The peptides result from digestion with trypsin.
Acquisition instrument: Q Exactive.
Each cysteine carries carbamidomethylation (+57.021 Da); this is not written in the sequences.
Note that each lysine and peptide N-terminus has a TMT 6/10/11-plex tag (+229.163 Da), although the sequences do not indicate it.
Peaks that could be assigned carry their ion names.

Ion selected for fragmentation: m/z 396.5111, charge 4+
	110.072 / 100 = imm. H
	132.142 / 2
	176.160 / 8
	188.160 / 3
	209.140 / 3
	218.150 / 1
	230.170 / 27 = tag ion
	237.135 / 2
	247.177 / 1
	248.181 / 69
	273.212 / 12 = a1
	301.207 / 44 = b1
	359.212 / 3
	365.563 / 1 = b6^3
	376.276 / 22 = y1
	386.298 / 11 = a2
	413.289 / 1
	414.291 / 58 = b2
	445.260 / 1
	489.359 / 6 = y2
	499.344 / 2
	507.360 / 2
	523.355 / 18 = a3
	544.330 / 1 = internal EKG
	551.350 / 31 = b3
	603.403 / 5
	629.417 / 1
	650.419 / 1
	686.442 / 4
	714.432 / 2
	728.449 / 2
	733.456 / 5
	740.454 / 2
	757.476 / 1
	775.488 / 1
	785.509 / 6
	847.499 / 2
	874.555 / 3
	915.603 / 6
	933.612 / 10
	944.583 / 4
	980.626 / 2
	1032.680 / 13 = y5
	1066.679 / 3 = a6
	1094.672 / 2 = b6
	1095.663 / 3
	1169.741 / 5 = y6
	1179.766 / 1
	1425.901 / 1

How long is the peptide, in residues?
Residue count: 8.

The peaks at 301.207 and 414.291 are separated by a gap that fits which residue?
It works out to 113.084, which fits leucine or isoleucine (L/I) (residue mass 113.084).

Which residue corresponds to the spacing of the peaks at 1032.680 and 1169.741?
The gap equals 137.061 and corresponds to histidine (H), which has a residue mass of 137.059.

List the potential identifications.
ALHEKGLK (prob. 95%)

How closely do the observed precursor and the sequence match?
The theoretical m/z is 396.5117, which gives an error of -1.4 ppm.